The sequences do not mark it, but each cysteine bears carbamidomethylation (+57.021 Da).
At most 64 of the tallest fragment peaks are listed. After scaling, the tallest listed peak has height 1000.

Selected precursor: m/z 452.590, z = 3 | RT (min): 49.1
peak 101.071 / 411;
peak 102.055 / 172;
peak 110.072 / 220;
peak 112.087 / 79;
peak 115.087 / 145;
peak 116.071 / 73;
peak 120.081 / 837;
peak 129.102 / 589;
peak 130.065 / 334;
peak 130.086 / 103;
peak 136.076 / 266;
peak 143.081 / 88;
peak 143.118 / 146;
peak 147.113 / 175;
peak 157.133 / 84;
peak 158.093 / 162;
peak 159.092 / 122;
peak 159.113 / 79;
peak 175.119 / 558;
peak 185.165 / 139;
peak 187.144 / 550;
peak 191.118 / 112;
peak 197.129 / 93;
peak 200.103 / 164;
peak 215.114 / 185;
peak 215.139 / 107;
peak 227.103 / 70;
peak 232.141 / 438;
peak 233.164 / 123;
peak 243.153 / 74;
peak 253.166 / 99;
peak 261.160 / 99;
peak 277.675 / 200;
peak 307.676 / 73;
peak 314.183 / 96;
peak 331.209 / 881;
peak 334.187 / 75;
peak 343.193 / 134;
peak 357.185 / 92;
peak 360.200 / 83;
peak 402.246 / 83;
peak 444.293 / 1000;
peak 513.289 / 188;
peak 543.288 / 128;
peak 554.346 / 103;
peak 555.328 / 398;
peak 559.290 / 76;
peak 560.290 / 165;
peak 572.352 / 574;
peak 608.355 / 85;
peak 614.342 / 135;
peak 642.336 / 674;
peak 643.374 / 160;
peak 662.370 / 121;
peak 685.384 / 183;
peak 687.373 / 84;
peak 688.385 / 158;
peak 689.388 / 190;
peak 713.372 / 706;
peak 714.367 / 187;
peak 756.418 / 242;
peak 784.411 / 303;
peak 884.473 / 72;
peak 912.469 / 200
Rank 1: IRGWEAAQLVGR, probability 99%
Theoretical neutral mass: 1354.7470 Da
Bond coverage: 8 of 11
From protein: von Willebrand factor type A domain protein (MXAN_0776, Q1DE81)
Precursor neutral mass: 1354.748 Da
Peak assignments: 101.07 imm(Q), 102.06 imm(E), 112.09 imm(R-NH3), 115.09 int(AA-CO), 143.08 int(AA), 158.09 y1-NH3, 159.09 imm(W), 175.12 y1, 200.10 int(AQ), 215.11 y2-NH3, 232.14 y2, 253.17 b2-NH3, 314.18 y3-NH3, 331.21 y3, 444.29 y4, 513.29 b4, 555.33 y5-NH3, 572.35 y5, 614.34 a5, 642.34 b5, 713.37 b6, 756.42 a7, 784.41 b7, 884.47 a8, 912.47 b8

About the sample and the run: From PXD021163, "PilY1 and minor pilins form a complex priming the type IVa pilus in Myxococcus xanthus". In terms of species, the sample is from Myxococcus xanthus DK 1622. Sample conditions: strain: DK1622 derivative. Proteolytic enzyme: trypsin. The peptides were measured on Q Exactive.